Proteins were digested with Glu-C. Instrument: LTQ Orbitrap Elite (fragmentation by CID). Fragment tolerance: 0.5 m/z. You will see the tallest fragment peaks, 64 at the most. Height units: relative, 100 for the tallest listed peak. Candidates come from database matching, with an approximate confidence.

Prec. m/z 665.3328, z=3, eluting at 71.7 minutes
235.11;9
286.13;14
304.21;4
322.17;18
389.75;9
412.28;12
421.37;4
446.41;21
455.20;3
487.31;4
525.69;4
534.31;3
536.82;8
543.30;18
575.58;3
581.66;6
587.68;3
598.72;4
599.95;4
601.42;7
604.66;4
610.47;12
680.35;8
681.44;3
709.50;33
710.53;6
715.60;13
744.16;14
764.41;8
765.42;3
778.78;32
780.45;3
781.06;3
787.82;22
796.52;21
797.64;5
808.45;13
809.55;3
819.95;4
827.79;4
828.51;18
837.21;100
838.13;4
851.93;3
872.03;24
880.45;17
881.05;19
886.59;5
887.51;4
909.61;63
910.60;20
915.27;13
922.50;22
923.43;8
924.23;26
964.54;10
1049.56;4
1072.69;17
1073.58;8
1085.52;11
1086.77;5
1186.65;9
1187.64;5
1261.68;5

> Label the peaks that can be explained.
235.11: y2 | 304.21: y3-H2O | 322.17: y3 | 412.28: b4 | 421.37: y4 | 446.41: b9-H2O 2+ | 534.31: y10-H2O 2+ | 536.82: b10 2+ | 543.30: y10 2+ | 610.47: b6 | 680.35: y7 | 709.50: b7 | 710.53: b7 13C | 715.60: b13 2+ | 744.16: b14 2+ | 787.82: b15 2+ | 796.52: b8 | 797.64: b8 13C | 808.45: y8 | 809.55: y8 13C | 837.21: b16 2+ | 880.45: b17 2+ | 909.61: b9 | 910.60: b9 13C | 915.27: b18-H2O 2+ | 922.50: y9 | 923.43: y9 13C | 924.23: b18 2+ | 1072.69: b10 | 1073.58: b10 13C | 1085.52: y10 | 1186.65: b11 | 1187.64: b11 13C

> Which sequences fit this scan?
(+42.01)-AAARPTVSIYNKDGSVSSE
Confidence in the match: very strong
Other possibilities: none